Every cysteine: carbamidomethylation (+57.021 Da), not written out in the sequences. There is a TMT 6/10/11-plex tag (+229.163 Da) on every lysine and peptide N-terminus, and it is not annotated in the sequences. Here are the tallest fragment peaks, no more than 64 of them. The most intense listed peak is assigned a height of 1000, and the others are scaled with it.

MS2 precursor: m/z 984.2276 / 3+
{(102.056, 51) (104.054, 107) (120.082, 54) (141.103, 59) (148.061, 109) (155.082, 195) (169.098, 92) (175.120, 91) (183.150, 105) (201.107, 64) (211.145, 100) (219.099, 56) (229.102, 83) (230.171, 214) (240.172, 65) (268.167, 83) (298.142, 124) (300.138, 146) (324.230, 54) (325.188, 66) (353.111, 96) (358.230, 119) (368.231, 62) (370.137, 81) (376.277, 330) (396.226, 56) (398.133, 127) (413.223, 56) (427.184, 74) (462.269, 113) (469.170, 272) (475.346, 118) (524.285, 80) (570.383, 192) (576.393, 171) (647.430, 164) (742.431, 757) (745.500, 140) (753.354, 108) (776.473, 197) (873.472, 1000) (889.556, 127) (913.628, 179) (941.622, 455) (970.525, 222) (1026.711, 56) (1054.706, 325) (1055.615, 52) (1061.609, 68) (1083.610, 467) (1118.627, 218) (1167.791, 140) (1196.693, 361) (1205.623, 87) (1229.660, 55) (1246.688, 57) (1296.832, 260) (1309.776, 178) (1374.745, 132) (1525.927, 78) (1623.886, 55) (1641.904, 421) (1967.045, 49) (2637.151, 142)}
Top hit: QIVGDMPLLIPGIGAQGGDIEATVK
Est. probability: 99%
Competing matches: nothing close
Chemical formula: C126[13C]8H226N30[15N]2O39S
Theoretical neutral mass: 2949.6615 Da
Explained intensity: 65%
Cleavages seen: 18 of 24
Protein match: Orotidine 5'-phosphate decarboxylase (pyrF, Q0K6Y9)
Taxon: Cupriavidus necator
Measured neutral mass: 2949.661 Da
Stretches of unproven order: I2-V3, G4-D5, P11-I13, G14-A15, G18-D19
Marked peaks:
102.056  imm(E)
104.054  imm(M)
155.082  int. PG
183.150  int. PL-CO
201.107  int. MP-CO
211.145  int. PL
229.102  int. MP
230.171  tag ion
268.167  int. IPG
324.230  int. PLL
325.188  int. PGIG
358.230  b1
376.277  y1
396.226  int. PGIGA
475.346  y2
524.285  int. PGIGAQ
570.383  b3
576.393  y3
647.430  y4
742.431  b5
776.473  y5
873.472  b6
889.556  y6
970.525  b7
1055.615  a8
1061.609  y8
1083.610  b8
1118.627  y9
1196.693  b9
1229.660  y10-NH3
1246.688  y10
1309.776  b10
1374.745  y12
1623.886  y15-H2O
1641.904  y15

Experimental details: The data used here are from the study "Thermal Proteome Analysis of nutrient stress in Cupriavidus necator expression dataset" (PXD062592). The origin of the sample is Cupriavidus necator H16. Sample conditions: strain: H16; material: cells. Cleaved with trypsin. Instrument: Q Exactive. Charge deconvolution was applied to those fragments whose charge was readable.